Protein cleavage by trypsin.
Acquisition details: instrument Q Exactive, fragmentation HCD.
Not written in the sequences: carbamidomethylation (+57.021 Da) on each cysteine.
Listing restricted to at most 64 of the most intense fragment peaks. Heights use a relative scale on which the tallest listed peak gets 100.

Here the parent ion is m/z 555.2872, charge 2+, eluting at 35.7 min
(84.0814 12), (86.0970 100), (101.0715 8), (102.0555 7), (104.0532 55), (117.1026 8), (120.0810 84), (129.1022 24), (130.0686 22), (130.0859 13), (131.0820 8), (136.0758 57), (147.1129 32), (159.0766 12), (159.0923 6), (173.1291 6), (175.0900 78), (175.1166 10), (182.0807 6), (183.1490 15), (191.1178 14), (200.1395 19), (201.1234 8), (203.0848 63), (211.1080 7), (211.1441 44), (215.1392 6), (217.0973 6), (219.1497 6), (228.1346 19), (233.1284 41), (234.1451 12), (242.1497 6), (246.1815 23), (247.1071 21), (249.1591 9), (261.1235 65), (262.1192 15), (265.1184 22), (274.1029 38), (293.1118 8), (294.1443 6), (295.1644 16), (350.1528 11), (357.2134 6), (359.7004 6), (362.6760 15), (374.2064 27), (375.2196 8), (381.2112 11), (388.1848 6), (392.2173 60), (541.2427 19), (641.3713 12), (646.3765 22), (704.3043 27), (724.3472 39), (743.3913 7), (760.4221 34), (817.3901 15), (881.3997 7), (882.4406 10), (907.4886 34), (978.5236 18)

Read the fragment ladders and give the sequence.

The 2+ precursor at m/z 555.2872 corresponds to a neutral mass of 1108.560 Da.

Reading from the C-terminal end, the y series starts at water plus a proton (19.018):
y1 147.1129: +128.0951 = K
y2 246.1815: +99.0686 = V
y3 375.2196: +129.0381 = E
y 646.3765: +271.1569 = an unresolved gap
y 760.4221: +114.0456 = N
y 907.4886: +147.0665 = F
y 978.5236: +71.0350 = A
Step from the last y ion to MH+: 131.04 = M

With a proton (1.007) as the starting point, the b ladder from the N-terminus reads:
b2 203.0848: +202.0775 = maybe A + M, or D + S, or T + T; order not shown
b3 350.1528: +147.0680 = F

Putting the steps together: MAFN{271.1569}EVK. This is not a full sequence.

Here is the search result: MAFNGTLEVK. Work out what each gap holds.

271.1569 Da is GTL, whose residues add up to 271.153.
Total: 1108.559 Da calculated, 1108.560 Da from the precursor.

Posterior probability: 99%
What each peak is: y1 at 147.1129, y2 at 246.1815, y3 at 375.2196, y6 at 646.3765, y7 at 760.4221, y8 at 907.4886, y9 at 978.5236, b2 at 203.0848, b3 at 350.1528, y1-H2O at 129.1022, y1-NH3 at 130.0859, y3-H2O at 357.2134, y7-NH3 at 743.3913, a2 at 175.0900, int. GT-CO at 131.0820, int. GT at 159.0766, int. TL at 215.1392, int. FN at 262.1192, immonium K-NH3 at 84.0814, immonium L/I at 86.0970, immonium E at 102.0555, immonium M at 104.0532, immonium F at 120.0810
Likely also present: EYLYCFSK (2+), giving y2 at 234.1451, b2 at 293.1118, y3 at 381.2112, y4 at 541.2427, y5 at 704.3043, y6 at 817.3901